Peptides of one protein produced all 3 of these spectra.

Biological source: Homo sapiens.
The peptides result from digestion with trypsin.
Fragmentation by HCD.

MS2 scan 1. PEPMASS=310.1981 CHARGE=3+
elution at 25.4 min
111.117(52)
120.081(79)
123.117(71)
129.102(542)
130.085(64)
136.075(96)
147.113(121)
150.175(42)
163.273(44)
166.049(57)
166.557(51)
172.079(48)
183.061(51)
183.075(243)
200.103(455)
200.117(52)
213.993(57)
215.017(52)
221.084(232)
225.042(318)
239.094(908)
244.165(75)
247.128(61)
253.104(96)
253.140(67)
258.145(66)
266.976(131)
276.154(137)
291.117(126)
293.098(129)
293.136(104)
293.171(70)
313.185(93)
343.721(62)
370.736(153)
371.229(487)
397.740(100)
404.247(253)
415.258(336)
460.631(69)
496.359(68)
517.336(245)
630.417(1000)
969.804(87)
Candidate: VAQLIKEK
Probability: 99%
Peaks accounted for:
147.11,y1
276.15,y2
404.25,y3
517.34,y4
630.42,y5
415.26,y7 2+
129.10,y1-H2O
130.09,y1-NH3
258.15,y2-H2O
370.74,y6-H2O 2+
371.23,y6-NH3 2+
313.19,internal AQL

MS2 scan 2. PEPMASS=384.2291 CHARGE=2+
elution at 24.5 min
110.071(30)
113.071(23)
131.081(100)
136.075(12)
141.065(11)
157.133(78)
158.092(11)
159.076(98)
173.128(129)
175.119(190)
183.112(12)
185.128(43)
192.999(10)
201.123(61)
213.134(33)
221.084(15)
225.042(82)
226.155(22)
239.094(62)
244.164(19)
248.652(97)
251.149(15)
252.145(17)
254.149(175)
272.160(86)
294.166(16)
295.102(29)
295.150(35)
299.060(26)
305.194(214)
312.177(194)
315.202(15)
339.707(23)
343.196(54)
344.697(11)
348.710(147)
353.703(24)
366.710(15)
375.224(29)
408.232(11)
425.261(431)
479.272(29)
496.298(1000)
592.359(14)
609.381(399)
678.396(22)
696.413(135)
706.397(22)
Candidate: ASLAIHR
Probability: 99%
Peaks accounted for:
175.12,y1
312.18,y2
425.26,y3
496.30,y4
248.65,y4 2+
609.38,y5
305.19,y5 2+
696.41,y6
348.71,y6 2+
159.08,b2
272.16,b3
343.20,b4
158.09,y1-NH3
294.17,y2-H2O
295.15,y2-NH3
408.23,y3-NH3
479.27,y4-NH3
592.36,y5-NH3
678.40,y6-H2O
339.71,y6-H2O 2+
141.07,b2-H2O
254.15,b3-H2O
131.08,a2
244.16,a3
315.20,a4
375.22,p-H2O 2+
157.13,internal LA-CO
173.13,internal SL-CO
183.11,internal SL-H2O
185.13,internal LA
201.12,internal SL
251.15,internal IH
110.07,H immonium

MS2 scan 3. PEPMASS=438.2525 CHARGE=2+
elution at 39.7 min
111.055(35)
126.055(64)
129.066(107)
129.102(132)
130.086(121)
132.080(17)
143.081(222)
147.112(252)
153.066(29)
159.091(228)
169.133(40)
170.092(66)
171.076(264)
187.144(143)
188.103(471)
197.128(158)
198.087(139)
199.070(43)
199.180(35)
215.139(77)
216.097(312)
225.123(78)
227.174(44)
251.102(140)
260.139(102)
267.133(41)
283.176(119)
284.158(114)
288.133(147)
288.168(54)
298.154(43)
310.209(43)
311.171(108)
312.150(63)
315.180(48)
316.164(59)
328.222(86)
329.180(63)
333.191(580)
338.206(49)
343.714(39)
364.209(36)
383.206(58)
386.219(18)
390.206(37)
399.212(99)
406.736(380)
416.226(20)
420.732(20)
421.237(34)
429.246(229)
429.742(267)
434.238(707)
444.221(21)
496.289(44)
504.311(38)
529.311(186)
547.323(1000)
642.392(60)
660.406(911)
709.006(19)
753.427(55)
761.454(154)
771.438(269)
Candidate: NTLLTWK
Probability: 99%
Peaks accounted for:
147.11,y1
333.19,y2
434.24,y3
547.32,y4
660.41,y5
761.45,y6
216.10,b2
329.18,b3
129.10,y1-H2O
130.09,y1-NH3
315.18,y2-H2O
316.16,y2-NH3
416.23,y3-H2O
529.31,y4-H2O
642.39,y5-H2O
198.09,b2-H2O
199.07,b2-NH3
311.17,b3-H2O
188.10,a2
429.25,p-H2O 2+
429.74,p-NH3 2+
187.14,internal TL-CO
197.13,internal TL-H2O
199.18,internal LL-CO
215.14,internal TL
227.17,internal LL
260.14,internal TW-CO
288.13,internal TW
310.21,internal TLL-H2O
328.22,internal TLL
159.09,W immonium

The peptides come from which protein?
Tetratricopeptide repeat protein 23-like (TTC23L, Q6PF05).

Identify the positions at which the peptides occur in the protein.
VAQLIKEK (77-84), NTLLTWK (141-147), ASLAIHR (222-228).

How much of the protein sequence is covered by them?
Covered: 22 of 361 residues = 6%.